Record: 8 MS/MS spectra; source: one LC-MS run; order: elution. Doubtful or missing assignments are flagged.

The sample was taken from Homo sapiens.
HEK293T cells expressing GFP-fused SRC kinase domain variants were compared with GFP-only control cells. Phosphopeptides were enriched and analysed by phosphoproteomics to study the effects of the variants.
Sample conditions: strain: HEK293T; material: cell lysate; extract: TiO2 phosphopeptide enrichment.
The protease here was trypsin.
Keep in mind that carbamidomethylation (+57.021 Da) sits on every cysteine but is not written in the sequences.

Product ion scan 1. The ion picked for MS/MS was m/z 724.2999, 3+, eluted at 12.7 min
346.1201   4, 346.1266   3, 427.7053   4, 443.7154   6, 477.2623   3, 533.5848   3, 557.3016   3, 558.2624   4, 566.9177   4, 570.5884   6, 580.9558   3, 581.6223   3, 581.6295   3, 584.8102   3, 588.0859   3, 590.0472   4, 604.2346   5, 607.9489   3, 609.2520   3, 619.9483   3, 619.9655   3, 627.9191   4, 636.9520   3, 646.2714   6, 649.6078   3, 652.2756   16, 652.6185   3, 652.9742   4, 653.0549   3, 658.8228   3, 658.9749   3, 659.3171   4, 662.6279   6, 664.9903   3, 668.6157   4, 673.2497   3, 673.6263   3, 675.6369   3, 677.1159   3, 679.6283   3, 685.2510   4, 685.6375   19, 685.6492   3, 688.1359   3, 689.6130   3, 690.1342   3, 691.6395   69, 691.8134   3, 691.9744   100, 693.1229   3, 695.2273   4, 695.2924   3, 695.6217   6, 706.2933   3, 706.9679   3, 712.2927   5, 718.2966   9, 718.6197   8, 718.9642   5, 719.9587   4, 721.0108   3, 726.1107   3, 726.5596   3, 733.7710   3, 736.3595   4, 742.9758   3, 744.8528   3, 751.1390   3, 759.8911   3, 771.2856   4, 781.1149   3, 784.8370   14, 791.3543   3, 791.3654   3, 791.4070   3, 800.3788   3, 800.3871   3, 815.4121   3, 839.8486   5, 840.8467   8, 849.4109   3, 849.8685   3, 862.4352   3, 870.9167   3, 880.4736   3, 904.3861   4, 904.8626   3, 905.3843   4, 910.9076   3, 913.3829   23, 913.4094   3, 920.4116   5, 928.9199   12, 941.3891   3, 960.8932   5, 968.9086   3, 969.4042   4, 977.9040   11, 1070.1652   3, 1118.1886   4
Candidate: SEEEQS[+79.9663]SSSVKKDET[+79.9663]NVK
Estimated confidence: speculative, 15%
Other possibilities: SEEEQSSSS[+79.9663]VKKDET[+79.9663]NVK (speculative, 10%); SEEEQSS[+79.9663]SSVKKDET[+79.9663]NVK (speculative, 10%); SEEEQSSS[+79.9663]SVKKDET[+79.9663]NVK (speculative, 10%)
Assignments (best match): 691.9744 is precursor-H3PO4+++ M+1, 691.6395 is precursor-H3PO4+++, 913.3829 is y15++, 652.2756 is y5-H2O, 784.8370 is y13++, 928.9199 is y16-H3PO4++, 977.9040 is y16++, 718.2966 is precursor-H2O+++, 718.6197 is precursor-NH3+++, 695.6217 is y17+++ M+1, 839.8486 is y14-H2O++, 969.4042 is y16-NH3++, 904.3861 is y15-H2O++, 346.1266 is b3, 904.8626 is y15-NH3++, 913.4094 is y7, 968.9086 is y16-H2O++, 695.2924 is y17+++, 815.4121 is y7-H3PO4

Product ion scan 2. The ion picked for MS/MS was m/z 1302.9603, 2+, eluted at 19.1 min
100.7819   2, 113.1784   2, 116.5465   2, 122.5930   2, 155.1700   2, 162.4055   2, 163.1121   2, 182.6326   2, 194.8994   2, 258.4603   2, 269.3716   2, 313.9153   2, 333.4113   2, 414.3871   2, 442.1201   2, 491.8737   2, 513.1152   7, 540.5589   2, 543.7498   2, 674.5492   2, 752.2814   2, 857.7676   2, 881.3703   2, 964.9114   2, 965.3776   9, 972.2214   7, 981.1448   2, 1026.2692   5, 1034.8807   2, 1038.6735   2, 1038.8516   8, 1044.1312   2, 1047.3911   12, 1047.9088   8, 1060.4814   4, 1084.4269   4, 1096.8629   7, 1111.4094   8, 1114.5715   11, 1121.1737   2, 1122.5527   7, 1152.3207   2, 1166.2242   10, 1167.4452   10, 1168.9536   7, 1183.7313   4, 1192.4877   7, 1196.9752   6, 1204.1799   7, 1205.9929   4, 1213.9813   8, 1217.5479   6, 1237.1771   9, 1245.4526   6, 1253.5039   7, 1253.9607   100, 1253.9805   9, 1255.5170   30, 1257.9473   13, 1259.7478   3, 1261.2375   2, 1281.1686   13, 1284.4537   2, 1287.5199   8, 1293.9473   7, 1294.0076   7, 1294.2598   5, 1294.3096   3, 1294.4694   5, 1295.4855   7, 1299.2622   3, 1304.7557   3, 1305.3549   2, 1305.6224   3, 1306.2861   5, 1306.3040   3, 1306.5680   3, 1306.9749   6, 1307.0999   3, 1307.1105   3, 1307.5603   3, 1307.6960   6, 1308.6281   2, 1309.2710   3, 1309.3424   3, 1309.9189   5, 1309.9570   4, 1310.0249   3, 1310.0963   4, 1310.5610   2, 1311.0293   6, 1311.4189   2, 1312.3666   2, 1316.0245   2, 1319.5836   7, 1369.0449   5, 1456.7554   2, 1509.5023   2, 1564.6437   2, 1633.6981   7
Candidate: S[+79.9663]TDEY[+79.9663]SEADEEEEEEEGKPSR
Estimated confidence: fair, 75%
Other possibilities: S[+79.9663]TDEYS[+79.9663]EADEEEEEEEGKPSR (speculative, 10%)
Protein match: Remodeling and spacing factor 1 (RSF1, Q96T23)
Assignments (best match): 1253.9607 is precursor-H3PO4++, 1111.4094 is y18++, 1168.9536 is y19++, 1293.9473 is precursor-H2O++, 972.2214 is b7, 1633.6981 is y14, 513.1152 is b4, 1060.4814 is y9

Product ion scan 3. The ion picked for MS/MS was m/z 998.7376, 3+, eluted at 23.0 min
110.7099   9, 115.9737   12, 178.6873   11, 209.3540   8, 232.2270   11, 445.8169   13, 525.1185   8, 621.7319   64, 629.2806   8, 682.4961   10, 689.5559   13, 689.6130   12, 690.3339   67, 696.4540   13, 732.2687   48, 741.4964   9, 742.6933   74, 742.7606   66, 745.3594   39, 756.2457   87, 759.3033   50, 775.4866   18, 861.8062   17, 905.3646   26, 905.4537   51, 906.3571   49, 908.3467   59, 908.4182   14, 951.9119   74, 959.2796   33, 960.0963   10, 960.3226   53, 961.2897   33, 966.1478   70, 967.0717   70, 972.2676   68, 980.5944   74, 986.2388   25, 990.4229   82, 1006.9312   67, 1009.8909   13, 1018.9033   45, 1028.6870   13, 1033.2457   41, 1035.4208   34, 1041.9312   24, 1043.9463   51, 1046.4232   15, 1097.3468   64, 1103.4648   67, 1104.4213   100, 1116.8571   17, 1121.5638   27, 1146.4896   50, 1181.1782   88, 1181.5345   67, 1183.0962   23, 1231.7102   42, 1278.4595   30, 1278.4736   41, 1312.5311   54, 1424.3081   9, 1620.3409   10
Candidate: SAGCGGGGGAGGGGGSSSGGGSPQSY[+79.9663]EELQTQR
Estimated confidence: tentative, 50%
Other possibilities: SAGCGGGGGAGGGGGSSSGGGSPQSYEELQT[+79.9663]QR (speculative, 10%)
Assignments (best match): 1104.4213 is b16, 1103.4648 is y22++, 1146.4896 is y8, 732.2687 is b10, 1278.4736 is b18, 1046.4232 is y20++

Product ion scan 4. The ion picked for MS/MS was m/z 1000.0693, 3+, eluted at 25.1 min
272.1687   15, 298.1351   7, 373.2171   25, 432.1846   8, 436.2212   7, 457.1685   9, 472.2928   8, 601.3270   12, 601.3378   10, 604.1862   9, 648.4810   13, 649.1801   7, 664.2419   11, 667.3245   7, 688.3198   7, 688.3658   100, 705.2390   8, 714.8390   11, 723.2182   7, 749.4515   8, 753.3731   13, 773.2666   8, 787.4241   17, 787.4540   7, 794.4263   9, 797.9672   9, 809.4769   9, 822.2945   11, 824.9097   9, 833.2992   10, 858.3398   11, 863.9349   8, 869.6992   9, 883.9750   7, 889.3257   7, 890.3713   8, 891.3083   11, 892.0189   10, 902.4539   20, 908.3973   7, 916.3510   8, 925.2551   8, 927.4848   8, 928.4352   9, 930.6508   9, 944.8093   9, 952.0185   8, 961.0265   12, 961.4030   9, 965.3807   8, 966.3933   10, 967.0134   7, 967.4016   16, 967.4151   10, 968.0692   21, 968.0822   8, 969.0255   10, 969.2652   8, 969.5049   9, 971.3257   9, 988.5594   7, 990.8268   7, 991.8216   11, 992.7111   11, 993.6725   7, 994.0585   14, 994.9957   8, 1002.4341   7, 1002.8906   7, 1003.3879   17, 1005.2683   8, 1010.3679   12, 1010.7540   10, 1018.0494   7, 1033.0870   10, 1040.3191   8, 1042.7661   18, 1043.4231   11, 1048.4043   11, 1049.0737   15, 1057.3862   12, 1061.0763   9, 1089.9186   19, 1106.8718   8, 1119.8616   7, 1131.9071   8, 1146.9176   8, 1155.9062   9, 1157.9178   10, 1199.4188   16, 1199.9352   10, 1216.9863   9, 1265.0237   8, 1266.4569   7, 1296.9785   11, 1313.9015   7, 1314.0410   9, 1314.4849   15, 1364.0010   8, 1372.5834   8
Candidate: VTSPSSSSSSSSSDSES[+79.9663]DDEADVSEVTPR
Estimated confidence: speculative, 30%
Other possibilities: VTSPSSSSSSSSSDS[+79.9663]ESDDEADVSEVTPR (speculative, 15%); VTS[+79.9663]PSSSSSSSSSDSESDDEADVSEVTPR (speculative, 10%); VTSPSSSSSSSSS[+79.9663]DSESDDEADVSEVTPR (speculative, 10%)
Assignments (best match): 688.3658 is y6, 373.2171 is y3, 902.4539 is y8, 1089.9186 is y20++, 787.4241 is y7, 967.4016 is precursor-H3PO4+++, 272.1687 is y2, 994.0585 is precursor-H2O+++, 601.3270 is y5, 858.3398 is y15++, 472.2928 is y4, 1002.8906 is y18++

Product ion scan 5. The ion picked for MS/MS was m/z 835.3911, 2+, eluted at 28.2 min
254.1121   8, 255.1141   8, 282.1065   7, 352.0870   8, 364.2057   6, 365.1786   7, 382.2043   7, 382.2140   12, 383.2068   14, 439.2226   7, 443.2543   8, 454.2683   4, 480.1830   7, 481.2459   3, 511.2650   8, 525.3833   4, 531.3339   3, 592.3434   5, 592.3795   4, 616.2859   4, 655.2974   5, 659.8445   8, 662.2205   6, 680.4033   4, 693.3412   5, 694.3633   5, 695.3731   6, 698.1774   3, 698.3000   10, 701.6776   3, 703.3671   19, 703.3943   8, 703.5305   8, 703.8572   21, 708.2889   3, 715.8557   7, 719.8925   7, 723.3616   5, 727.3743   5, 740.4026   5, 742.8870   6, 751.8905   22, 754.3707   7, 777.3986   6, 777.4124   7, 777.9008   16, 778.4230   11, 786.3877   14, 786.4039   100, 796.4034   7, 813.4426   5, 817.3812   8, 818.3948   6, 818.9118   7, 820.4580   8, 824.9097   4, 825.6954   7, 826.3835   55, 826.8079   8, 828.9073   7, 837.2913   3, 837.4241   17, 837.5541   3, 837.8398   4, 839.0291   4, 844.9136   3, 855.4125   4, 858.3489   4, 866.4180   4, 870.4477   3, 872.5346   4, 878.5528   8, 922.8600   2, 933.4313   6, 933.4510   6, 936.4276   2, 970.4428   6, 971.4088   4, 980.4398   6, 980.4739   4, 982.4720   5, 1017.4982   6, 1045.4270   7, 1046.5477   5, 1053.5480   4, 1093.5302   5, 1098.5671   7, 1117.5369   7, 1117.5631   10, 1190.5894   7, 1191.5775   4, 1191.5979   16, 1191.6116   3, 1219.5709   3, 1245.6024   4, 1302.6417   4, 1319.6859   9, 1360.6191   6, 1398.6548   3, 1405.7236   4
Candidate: S[+79.9663]PSKPLPEVTDEYK
Estimated confidence: firm, 99%
Other possibilities: n/a
Precursor mass error: +1.7 ppm | Explained intensity: 37% | Bond coverage: 10 of 13 | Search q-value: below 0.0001 | Protein match: Lupus La protein (SSB, P05455)
Assignments: 786.4039 is precursor-H3PO4++, 826.3835 is precursor-H2O++, 751.8905 is y13++, 703.3671 is y12++, 352.0870 is b3, 659.8445 is y11++, 254.1121 is b3-H3PO4, 480.1830 is b4, 1190.5894 is y10, 382.2043 is b4-H3PO4, 754.3707 is y6, 439.2226 is y3, 742.8870 is y13-H2O++, 1360.6191 is b12, 694.3633 is y12-H2O++, 1093.5302 is y9, 592.3434 is b6-H3PO4, 655.2974 is y5, 1405.7236 is y12, 616.2859 is b11++, 980.4739 is y8

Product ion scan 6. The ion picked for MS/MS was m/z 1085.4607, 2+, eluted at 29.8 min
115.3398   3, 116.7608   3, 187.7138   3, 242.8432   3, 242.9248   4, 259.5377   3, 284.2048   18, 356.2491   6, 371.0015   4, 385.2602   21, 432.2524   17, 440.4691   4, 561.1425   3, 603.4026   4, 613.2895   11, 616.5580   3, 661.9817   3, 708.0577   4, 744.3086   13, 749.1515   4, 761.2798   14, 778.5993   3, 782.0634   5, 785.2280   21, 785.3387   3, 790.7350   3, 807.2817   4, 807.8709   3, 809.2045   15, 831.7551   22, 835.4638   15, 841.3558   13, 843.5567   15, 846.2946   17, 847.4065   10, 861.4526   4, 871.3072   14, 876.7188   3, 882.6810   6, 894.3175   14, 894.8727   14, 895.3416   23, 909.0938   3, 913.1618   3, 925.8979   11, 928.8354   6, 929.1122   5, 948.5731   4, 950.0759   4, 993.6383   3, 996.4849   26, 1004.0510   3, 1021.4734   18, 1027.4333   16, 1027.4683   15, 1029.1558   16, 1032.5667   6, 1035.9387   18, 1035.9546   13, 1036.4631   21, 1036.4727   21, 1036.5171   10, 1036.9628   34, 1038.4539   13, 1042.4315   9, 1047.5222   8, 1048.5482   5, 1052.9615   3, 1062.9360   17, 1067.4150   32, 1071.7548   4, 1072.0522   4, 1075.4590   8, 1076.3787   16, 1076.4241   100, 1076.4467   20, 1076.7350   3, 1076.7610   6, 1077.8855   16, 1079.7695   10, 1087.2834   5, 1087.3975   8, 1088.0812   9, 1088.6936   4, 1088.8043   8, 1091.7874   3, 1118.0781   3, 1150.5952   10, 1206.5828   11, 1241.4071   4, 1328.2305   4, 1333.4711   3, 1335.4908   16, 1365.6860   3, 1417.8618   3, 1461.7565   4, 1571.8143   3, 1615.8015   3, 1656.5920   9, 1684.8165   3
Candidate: ALVVPEPEPDS[+79.9663]DS[+79.9663]NQERK
Estimated confidence: good, 90%
Other possibilities: n/a
Precursor mass error: +1.9 ppm | Explained intensity: 12% | Bond coverage: 5 of 17 | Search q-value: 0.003 | Protein match: E3 ubiquitin-protein ligase BRE1A (RNF20, Q5VTR2)
Assignments: 1036.4727 is precursor-H3PO4++, 1076.4467 is precursor-H2O++, 432.2524 is y3, 835.4638 is b8, 894.3175 is y14++, 894.8727 is y15-H3PO4++, 841.3558 is y6, 1047.5222 is b10

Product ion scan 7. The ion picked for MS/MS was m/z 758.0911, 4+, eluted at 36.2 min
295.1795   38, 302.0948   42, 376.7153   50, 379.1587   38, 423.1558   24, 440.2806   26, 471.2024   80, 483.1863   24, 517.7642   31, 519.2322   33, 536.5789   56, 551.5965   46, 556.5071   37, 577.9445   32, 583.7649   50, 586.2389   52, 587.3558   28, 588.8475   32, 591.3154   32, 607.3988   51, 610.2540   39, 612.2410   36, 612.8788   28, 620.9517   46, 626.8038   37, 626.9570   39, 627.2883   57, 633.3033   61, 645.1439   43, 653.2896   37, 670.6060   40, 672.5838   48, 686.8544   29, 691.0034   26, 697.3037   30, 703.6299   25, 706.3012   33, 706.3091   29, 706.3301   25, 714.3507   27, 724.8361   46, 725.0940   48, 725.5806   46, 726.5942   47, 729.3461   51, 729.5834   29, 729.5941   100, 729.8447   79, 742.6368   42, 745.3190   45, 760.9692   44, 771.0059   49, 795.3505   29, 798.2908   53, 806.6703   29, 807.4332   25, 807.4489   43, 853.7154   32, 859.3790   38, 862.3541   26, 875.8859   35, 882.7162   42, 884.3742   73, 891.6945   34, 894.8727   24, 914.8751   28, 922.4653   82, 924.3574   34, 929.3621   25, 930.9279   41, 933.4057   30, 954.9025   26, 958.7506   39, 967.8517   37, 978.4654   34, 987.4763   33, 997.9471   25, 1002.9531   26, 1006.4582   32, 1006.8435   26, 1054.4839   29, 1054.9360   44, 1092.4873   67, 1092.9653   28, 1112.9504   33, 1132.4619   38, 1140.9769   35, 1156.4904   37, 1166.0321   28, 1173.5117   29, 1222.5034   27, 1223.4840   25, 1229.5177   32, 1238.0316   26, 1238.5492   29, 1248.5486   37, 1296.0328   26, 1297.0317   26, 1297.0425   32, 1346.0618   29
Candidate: EKENGFSS[+79.9663]PPQIKDEPEDDGYFVPPK
Estimated confidence: tentative, 55%
Other possibilities: EKENGFS[+79.9663]SPPQIKDEPEDDGYFVPPK (speculative, 30%)
Protein match: DNA topoisomerase 1 (TOP1, P11387)
Assignments (best match): 922.4653 is y8, 583.7649 is y10++, 745.3190 is y13-H2O++, 978.4654 is y17-H2O++, 987.4763 is y17++, 587.3558 is y5, 440.2806 is y4, 691.0034 is y18+++, 807.4332 is y7

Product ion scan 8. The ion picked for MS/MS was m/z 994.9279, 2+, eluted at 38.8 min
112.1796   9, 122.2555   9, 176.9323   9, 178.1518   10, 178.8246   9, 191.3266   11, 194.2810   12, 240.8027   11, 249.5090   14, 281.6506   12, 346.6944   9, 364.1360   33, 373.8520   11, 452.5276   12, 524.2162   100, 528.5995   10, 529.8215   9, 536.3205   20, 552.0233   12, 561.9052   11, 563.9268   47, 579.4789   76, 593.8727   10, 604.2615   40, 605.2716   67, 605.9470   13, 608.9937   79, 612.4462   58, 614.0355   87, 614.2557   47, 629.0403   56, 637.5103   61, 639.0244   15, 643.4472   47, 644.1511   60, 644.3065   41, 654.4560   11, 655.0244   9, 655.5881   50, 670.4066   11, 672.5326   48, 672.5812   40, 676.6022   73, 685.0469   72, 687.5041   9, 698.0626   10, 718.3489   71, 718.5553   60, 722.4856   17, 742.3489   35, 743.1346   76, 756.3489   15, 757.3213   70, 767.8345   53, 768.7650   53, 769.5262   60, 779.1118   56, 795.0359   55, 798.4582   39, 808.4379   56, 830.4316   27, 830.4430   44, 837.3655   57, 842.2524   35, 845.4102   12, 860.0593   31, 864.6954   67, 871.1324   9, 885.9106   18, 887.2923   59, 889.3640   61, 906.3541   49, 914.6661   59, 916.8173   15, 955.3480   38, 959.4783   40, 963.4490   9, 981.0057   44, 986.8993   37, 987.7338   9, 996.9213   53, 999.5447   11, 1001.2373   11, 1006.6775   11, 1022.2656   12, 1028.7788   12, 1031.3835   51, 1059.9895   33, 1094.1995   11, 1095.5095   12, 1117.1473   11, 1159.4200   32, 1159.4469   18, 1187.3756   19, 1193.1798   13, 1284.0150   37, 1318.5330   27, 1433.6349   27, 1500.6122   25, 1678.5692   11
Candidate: AEDGSVIDY[+79.9663]ELIDQDAR
Estimated confidence: fair, 70%
Other possibilities: AEDGS[+79.9663]VIDYELIDQDAR (speculative, 15%)
Protein match: Annexin A2 (ANXA2, P07355)
Assignments (best match): 837.3655 is y14++, 604.2615 is y5, 959.4783 is y8, 1159.4200 is b10, 830.4316 is y7, 1500.6122 is b13, 756.3489 is y12-H2O++